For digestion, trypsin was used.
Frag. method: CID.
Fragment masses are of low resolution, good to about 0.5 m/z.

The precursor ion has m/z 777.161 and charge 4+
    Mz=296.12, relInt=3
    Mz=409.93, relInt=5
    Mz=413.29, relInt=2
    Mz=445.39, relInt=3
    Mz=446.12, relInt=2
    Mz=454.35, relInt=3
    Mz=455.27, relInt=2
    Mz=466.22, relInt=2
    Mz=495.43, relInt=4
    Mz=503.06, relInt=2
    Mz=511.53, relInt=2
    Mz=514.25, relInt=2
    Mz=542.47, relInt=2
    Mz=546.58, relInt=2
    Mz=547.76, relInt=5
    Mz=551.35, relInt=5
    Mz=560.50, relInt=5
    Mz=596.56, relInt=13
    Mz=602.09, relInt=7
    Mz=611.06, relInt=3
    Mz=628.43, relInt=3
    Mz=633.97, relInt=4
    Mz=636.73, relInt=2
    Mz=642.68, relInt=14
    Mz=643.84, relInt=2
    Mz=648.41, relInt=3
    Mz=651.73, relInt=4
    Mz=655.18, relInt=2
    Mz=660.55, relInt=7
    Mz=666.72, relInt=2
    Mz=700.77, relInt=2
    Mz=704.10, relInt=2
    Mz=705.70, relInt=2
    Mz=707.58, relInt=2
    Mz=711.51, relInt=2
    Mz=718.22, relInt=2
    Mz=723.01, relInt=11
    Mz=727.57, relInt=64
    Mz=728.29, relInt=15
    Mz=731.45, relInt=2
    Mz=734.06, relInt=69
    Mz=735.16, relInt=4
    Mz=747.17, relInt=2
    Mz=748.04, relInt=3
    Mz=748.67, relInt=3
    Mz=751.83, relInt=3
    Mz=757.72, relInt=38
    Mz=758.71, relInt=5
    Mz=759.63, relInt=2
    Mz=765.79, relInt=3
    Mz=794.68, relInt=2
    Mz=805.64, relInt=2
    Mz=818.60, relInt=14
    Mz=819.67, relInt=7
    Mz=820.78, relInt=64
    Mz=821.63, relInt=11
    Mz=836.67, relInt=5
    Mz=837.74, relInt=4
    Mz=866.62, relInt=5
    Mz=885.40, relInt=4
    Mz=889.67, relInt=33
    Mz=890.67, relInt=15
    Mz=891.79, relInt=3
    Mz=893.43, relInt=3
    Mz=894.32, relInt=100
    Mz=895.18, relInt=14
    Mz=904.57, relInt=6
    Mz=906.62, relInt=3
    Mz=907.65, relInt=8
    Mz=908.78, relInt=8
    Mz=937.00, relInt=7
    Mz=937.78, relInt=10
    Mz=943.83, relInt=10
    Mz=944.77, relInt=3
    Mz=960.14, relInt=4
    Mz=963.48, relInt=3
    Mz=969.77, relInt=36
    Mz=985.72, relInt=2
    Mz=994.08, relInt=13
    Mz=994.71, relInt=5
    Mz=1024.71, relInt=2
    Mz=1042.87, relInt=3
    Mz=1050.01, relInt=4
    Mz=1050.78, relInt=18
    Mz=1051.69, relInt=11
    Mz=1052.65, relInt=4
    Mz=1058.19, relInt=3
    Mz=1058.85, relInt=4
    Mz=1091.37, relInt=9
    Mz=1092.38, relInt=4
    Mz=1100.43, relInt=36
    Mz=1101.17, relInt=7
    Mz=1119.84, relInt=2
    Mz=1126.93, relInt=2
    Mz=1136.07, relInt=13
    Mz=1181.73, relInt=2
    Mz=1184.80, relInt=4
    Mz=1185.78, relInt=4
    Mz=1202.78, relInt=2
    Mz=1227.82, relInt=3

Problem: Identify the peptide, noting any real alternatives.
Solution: EAPVLRVAAPDTVFPFSQAESVWLPNHK (confident, 99%)

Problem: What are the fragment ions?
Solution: 596.56 is y15³⁺; 648.41 is b6-H2O; 734.06 is b14²⁺; 757.72 is y20³⁺; 818.60 is b8-H2O; 819.67 is b8-H2O+i; 820.78 is y14²⁺; 889.67 is b9-H2O; 890.67 is b9-H2O+i; 893.43 is y7; 894.32 is y15²⁺; 907.65 is b9; 943.83 is y16²⁺; 994.08 is y17²⁺; 1100.43 is y19²⁺

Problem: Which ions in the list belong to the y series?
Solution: y7, y14, y15, y16, y17, y19 and y20.

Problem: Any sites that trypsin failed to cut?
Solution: Count: 1. Location: after R6.

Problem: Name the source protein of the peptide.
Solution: Pyruvate dehydrogenase E1 component subunit beta (pdhB, P21882), residues 286 to 313.